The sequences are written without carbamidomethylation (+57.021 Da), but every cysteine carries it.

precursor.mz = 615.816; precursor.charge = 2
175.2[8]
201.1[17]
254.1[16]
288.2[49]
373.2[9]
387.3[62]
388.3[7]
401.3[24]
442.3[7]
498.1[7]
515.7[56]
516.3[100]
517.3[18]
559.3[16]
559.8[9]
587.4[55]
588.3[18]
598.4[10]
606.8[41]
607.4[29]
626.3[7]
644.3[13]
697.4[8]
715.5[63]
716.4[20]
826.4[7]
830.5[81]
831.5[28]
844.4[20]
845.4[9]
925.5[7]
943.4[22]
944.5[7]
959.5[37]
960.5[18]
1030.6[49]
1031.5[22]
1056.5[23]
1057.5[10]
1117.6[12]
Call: LSAEDQAEVIR
Conf.: 99%
Competing matches: none close
Share of listed intensity explained: 93%; Bonds covered: 10 of 10; Measured neutral mass: 1229.617 Da; Residues the ladder does not order: none
Assigned peaks: [(175.2, "y1"), (288.2, "y2"), (387.3, "y3"), (516.3, "y4"), (587.4, "y5"), (715.5, "y6"), (830.5, "y7"), (959.5, "y8"), (1030.6, "y9"), (515.7, "y9++"), (1117.6, "y10"), (559.3, "y10++"), (201.1, "b2"), (401.3, "b4"), (644.3, "b6"), (844.4, "b8"), (943.4, "b9"), (1056.5, "b10"), (254.1, "b3-H2O"), (626.3, "b6-H2O"), (826.4, "b8-H2O"), (925.5, "b9-H2O"), (373.2, "a4"), (606.8, "precursor-H2O++"), (388.3, "y3 M+1"), (517.3, "y4 M+1"), (588.3, "y5 M+1"), (716.4, "y6 M+1"), (831.5, "y7 M+1"), (845.4, "b8 M+1"), (944.5, "b9 M+1"), (960.5, "y8 M+1"), (1031.5, "y9 M+1"), (1057.5, "b10 M+1")]

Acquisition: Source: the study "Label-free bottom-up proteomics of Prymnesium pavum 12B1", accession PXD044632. Derived from Prymnesium parvum. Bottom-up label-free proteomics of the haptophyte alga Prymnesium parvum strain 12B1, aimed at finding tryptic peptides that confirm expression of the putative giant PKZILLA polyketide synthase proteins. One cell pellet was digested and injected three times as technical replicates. Sample details: strain: 12B1; material: lyophilized cell pellet; extract: tryptic peptides (urea/SDS lysate). Digestion protease: trypsin. Instrument and fragmentation method: Orbitrap Fusion, CID. Fragment masses are of low resolution, good to about 0.5 m/z.